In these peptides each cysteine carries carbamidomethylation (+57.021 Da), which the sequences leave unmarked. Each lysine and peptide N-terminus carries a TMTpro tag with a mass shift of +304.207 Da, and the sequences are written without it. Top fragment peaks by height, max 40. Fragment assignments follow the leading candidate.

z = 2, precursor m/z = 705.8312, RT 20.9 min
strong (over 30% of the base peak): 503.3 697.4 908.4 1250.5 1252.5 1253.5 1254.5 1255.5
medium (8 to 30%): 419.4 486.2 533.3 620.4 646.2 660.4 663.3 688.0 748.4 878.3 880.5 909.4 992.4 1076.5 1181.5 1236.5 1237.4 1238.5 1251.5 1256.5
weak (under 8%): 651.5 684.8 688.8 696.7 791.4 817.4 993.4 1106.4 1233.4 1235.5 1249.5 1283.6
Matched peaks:
mz,ion
503.3,y4
663.3,y5 +C
791.4,y6 +Q
878.3,y7 +S
992.4,y8 +N
419.4,b1 +N
533.3,b2 +N
620.4,b3 +S
748.4,b4 +Q
908.4,b5 +C
1076.5,b7 +PA
1236.5,b8 +C
486.2,y4-NH3
646.2,y5-NH3
880.5,a5
696.7,prec-H2O 2+
909.4,b5 isotope
993.4,y8 isotope
1237.4,b8 isotope
Putative IDs:
* NNSQCPACR: 99%
Modifications: only the fixed ones; Molecular formula: C48[13C]7H92N18[15N]2O19S2; Monoisotopic mass: 1409.6465 Da; Error: +1.0 ppm; Explained intensity: 35%; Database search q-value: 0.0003; Protein match: ORC ubiquitin ligase 1 (OBI1, Q5W0B1); Residues: 48-56

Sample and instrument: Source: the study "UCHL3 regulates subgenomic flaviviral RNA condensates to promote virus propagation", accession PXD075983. The sample under study is from Homo sapiens. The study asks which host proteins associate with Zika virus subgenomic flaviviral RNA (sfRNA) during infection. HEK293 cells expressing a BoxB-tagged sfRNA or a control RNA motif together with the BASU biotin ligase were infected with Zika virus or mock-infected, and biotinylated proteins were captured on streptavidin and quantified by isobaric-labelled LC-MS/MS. Sample conditions: strain: HEK293; material: streptavidin pulldown of cell lysate; extract: biotinylated proteins (BASU proximity labelling, streptavidin enrichment); mixed conditions: ZIKV sfRNA-BoxB or control RNA motif, Zika virus or mock infection. Proteins were subjected to digestion with trypsin. Fragmentation by CID; spectra measured on Q Exactive HF. MS2 resolution: low (0.5 m/z tolerance).